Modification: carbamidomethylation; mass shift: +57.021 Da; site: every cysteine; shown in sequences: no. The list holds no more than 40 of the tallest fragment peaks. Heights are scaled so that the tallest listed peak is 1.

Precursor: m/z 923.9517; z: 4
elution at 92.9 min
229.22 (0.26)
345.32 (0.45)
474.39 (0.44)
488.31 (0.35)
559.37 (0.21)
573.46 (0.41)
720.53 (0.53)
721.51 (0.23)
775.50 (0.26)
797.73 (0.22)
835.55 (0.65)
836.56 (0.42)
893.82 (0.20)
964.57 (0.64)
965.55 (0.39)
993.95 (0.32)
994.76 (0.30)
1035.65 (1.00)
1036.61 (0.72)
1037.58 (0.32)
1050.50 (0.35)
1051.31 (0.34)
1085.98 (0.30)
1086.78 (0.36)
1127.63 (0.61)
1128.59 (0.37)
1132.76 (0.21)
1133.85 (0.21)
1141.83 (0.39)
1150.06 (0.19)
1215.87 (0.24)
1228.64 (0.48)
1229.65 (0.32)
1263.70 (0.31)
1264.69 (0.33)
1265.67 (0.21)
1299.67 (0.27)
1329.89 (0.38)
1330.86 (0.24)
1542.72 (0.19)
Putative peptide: KIEFEQFLPMMQAISNN(deam)KDQATYEDFVEGLR [low]; else KIEFEQFLPMMQAISN(deam)NKDQATYEDFVEGLR [very low]; else KIEFEQFLPMMQAISNNKDQ(deam)ATYEDFVEGLR [very low]
The peaks do not settle the modification site.
Protein: Myosin light chain 1/3, skeletal muscle isoform (MYL1, P05976)
Location: 107-137
What each peak is under the best match: y3 345.32; y4 474.39; y5 573.46; y6 720.53; y6 iso1 721.51; b6 775.50; b13²⁺ 797.73; y7 835.55; y7 iso1 836.56; y15²⁺ 893.82; y8 964.57; y8 iso1 965.55; y17²⁺ 993.95; b8 1035.65; b8 iso1 1036.61; y18²⁺ 1050.50; y19²⁺ 1085.98; y9 1127.63; y9 iso1 1128.59; b9 1132.76; y20²⁺ 1150.06; y21²⁺ 1215.87; y10 1228.64; y10 iso1 1229.65; b10 1263.70; y11 1299.67; y23²⁺ 1329.89; y13 1542.72

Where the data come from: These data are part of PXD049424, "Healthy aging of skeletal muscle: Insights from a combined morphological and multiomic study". The biological source of the sample is Homo sapiens. Recorded for this sample: material: skeletal muscle biopsy; clinical group: healthy (no neuromuscular disorder); extract: whole tissue protein lysate, tryptic digest. The enzyme used for digestion was trypsin. The fragmentation method was HCD, and the measurements were made on Orbitrap Fusion Lumos. Expect fragment mass errors of up to 0.5 m/z.